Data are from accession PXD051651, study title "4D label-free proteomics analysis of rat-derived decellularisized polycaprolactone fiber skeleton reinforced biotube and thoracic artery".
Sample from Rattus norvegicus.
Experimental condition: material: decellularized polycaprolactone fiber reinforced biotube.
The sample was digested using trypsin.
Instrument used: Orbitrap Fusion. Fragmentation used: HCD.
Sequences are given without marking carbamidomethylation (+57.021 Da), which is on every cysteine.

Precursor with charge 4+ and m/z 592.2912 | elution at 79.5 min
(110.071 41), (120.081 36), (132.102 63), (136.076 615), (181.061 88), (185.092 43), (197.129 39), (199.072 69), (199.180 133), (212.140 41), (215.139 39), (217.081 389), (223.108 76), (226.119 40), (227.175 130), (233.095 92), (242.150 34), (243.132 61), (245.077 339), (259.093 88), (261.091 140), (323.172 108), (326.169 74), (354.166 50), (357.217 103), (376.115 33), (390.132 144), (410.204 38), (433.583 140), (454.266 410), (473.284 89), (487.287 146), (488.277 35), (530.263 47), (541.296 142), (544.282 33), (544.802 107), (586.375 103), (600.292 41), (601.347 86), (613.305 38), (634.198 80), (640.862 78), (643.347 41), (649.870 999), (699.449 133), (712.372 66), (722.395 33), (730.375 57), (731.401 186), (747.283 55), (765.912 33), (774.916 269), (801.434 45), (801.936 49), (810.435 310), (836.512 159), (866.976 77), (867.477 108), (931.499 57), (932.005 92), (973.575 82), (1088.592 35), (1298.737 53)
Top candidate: DEMEELASYPLDHHLIQLGR
Confidence in the match: 99%
Runners-up: none
PTMs: none
Chemical formula: C103H160N28O34S
Calculated mass: 2365.1372 Da
Precursor mass error: -0.7 ppm
Matched intensity: 75%
Backbone bonds with an ion: 15 of 19
Observed mass: 2365.136 Da
What each peak is:
(110.071 41) "immonium H", (120.081 36) "unassigned", (132.102 63) "unassigned", (136.076 615) "immonium Y", (181.061 88) "unassigned", (185.092 43) "unassigned", (197.129 39) "unassigned", (199.072 69) "unassigned", (199.180 133) "unassigned", (212.140 41) "unassigned", (215.139 39) "int. EL-CO", (217.081 389) "a2", (223.108 76) "unassigned", (226.119 40) "unassigned", (227.175 130) "unassigned", (233.095 92) "int. EM-CO", (242.150 34) "int. IQ", (243.132 61) "int. EL", (245.077 339) "b2", (259.093 88) "int. EE", (261.091 140) "int. EM", (323.172 108) "unassigned", (326.169 74) "int. PLD", (354.166 50) "unassigned", (357.217 103) "unassigned", (376.115 33) "b3", (390.132 144) "int. EME", (410.204 38) "unassigned", (433.583 140) "y11+++", (454.266 410) "unassigned", (473.284 89) "y4", (487.287 146) "y8++", (488.277 35) "unassigned", (530.263 47) "unassigned", (541.296 142) "unassigned", (544.282 33) "unassigned", (544.802 107) "y9++", (586.375 103) "y5", (600.292 41) "int. PLDHH", (601.347 86) "y10++", (613.305 38) "unassigned", (634.198 80) "b5", (640.862 78) "y11-H2O++", (643.347 41) "unassigned", (649.870 999) "y11++", (699.449 133) "y6", (712.372 66) "unassigned", (722.395 33) "y12-H2O++", (730.375 57) "unassigned", (731.401 186) "y12++", (747.283 55) "b6", (765.912 33) "y13-H2O++", (774.916 269) "y13++", (801.434 45) "y14-H2O++", (801.936 49) "y14-H2O++ M+1", (810.435 310) "y14++", (836.512 159) "y7", (866.976 77) "y15++", (867.477 108) "y15++ M+1", (931.499 57) "y16++", (932.005 92) "y16++ M+1", (973.575 82) "y8", (1088.592 35) "y9", (1298.737 53) "y11"
Further peaks fit a co-eluting peptide: ILMDAVSPPQI, charge 2, m/z 592.32; its peaks: y1 132.102, b2 227.175, y4 454.266, y5 541.296, b5 544.282, b6 643.347, b7 730.375